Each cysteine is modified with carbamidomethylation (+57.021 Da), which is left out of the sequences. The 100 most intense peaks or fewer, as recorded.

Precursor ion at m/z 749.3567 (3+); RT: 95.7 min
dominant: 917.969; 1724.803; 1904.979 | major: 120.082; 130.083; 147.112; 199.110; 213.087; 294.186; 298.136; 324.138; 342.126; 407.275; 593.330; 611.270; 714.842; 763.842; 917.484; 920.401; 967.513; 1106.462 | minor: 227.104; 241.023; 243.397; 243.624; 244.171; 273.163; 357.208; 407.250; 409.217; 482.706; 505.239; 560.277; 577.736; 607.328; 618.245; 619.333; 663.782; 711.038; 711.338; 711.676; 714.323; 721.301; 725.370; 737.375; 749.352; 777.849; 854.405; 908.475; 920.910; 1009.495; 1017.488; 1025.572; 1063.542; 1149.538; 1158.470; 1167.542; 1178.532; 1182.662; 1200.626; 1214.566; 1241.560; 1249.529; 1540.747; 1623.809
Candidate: DPEAPIFQVADYGIVADLFK with a potassium ion in place of a proton (+37.956 Da) (unlocalised) (0.40); alternatively another sequence or form (0.60)
Fragment matches:
ion	m/z
y1	147.11
y2	294.19
y5	593.33
y9	1025.57
y10	1178.53
y14	1623.81
y17	1904.98
y18++	1017.49
b2	213.09
b3	342.13
b16	1724.80
y16-H2O++	908.48
F immonium	120.08

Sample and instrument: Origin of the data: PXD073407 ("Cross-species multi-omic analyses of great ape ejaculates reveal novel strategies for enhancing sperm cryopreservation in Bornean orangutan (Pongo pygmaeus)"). Species in the dataset: Pan troglodytes and Pongo pygmaeus. Enzymatic digestion was performed using trypsin. Analysis was carried out on Orbitrap Fusion.